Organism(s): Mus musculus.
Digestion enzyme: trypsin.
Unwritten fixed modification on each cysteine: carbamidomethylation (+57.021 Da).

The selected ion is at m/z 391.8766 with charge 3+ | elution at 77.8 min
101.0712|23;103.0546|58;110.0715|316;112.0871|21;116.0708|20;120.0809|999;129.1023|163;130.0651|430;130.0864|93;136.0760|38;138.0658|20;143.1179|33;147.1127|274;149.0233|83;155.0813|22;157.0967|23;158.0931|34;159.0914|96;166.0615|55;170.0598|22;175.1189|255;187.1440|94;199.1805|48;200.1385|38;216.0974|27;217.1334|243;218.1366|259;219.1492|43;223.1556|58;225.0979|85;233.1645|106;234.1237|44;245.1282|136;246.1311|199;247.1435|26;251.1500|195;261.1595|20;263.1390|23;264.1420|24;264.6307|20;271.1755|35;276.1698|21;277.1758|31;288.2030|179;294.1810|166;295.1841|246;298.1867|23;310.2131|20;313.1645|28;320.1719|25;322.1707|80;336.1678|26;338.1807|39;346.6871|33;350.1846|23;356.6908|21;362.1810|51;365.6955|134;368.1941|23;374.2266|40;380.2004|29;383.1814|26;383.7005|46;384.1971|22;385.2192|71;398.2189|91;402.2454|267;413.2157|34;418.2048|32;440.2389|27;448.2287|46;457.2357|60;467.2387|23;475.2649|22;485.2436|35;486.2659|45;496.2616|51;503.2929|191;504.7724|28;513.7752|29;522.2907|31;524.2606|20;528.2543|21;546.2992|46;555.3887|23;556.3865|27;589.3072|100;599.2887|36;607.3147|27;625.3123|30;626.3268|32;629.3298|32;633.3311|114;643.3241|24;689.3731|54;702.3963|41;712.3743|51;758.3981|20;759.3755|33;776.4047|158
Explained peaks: imm. H 110.0715, imm. R-NH3 112.0871, imm. F 120.0809, y1-NH3 158.0931, imm. W 159.0914, y1 175.1189, internal TN 216.0974, internal LH-CO 223.1556, internal HS 225.0979, a2 233.1645, b4-H2O++ 234.1237, internal LH 251.1500, b2 261.1595, y2-NH3 271.1755, y2 288.2030, internal LHS-H2O 320.1719, b5++ 336.1678, internal LHS 338.1807, y3-NH3 385.2192, b3 398.2189, y3 402.2454, y7-H2O++ 448.2287, y7++ 457.2357, b4-H2O 467.2387, y4-NH3 486.2659, y4 503.2929, y8-H2O++ 504.7724, y8++ 513.7752, internal LHSW 524.2606, y5 689.3731, y6-H2O 758.3981, y6-NH3 759.3755, y6 776.4047
Candidate: FLHSWTNLR (0.99)
Modifications: none | Calculated monoisotopic mass: 1172.6091 Da | Precursor error: -0.9 ppm | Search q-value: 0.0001 | Observed mass: 1172.608 Da | Residues the ladder does not order: none